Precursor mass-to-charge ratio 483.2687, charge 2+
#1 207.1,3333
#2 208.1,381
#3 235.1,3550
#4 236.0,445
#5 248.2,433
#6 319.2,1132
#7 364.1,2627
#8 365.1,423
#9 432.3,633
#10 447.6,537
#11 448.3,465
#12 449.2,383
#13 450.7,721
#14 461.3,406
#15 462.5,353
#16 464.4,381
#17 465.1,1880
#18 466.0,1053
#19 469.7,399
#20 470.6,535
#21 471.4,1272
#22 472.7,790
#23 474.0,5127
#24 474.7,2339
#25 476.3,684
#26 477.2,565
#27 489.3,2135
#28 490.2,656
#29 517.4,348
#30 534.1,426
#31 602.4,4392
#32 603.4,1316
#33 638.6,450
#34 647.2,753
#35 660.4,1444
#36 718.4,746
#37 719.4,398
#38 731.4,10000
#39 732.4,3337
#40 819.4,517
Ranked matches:
#1 AYELGLATK, probability 0.99
Elemental formula: C44H72N10O14 | Monoisotopic mass: 964.5229 Da | Precursor error: -0.1 ppm | Explained intensity: 74%
Fragment ions: 207.1 [a2], 235.1 [b2], 248.2 [y2], 319.2 [y3], 364.1 [b3], 365.1 [b3 iso1], 432.3 [y4], 474.0 [precursor-H2O++], 477.2 [b4], 489.3 [y5], 490.2 [y5 iso1], 534.1 [b5], 602.4 [y6], 603.4 [y6 iso1], 647.2 [b6], 718.4 [b7], 719.4 [b7 iso1], 731.4 [y7], 732.4 [y7 iso1], 819.4 [b8]

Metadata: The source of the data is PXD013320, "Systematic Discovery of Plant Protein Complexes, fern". Sample: Ceratopteris richardii. Recorded for this sample: run type: fraction series; material: frond extract; extract: native extract, size exclusion chromatography. Protein digestion was performed with trypsin. Recorded on Orbitrap Fusion. The fragment scans are low resolution (about ±0.5 m/z).